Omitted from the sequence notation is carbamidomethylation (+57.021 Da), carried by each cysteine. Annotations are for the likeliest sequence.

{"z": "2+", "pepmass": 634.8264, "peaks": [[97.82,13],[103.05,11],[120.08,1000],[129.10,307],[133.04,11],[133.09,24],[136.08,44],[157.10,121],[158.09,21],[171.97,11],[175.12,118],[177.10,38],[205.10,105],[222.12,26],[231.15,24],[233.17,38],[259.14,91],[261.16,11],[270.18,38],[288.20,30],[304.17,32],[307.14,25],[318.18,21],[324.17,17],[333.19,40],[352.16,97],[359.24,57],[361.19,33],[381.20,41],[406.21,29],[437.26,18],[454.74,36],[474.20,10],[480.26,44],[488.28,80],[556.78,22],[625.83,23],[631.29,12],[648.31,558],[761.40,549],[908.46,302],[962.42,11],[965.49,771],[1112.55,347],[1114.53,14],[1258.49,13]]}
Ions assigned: 175.12 (y1 +R), 288.20 (y2 +L), 359.24 (y3 +A), 488.28 (y4 +E), 648.31 (y5 +C), 761.40 (y6 +L), 381.20 (y6(2+)), 908.46 (y7 +F), 454.74 (y7(2+)), 965.49 (y8 +G), 1112.55 (y9 +F), 556.78 (y9(2+)), 157.10 (b2 +GV), 304.17 (b3 +F), 361.19 (b4 +G), 158.09 (y1-NH3), 631.29 (y5-NH3), 129.10 (a2), 333.19 (a4), 625.83 (precursor-H2O(2+)), 177.10 (FG-CO internal), 205.10 (FG internal), 233.17 (FL-CO internal), 261.16 (FL internal), 318.18 (GFL internal), 352.16 (FGF internal), 120.08 (immonium F), 133.04 (immonium C(cam))
Potential peptides:
1. GVFGFLCEALR [high]
Formula: C58H89N15O15S | Calculated monoisotopic mass: 1267.6383 Da | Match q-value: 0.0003

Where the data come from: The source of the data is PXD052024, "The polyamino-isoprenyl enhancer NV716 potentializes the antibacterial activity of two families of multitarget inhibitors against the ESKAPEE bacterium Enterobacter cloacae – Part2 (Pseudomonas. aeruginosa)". Biological source: Pseudomonas aeruginosa BWHPSA046. Sample conditions: strain: PAO1; material: total cell lysate; extract: streptavidin enrichment of desthiobiotin-clicked proteins. Peptides were produced with trypsin as the protease. The instrument was Q Exactive Plus. These are deconvoluted peaks, so an ion of higher charge, the precursor included, can appear at its 1+ m/z.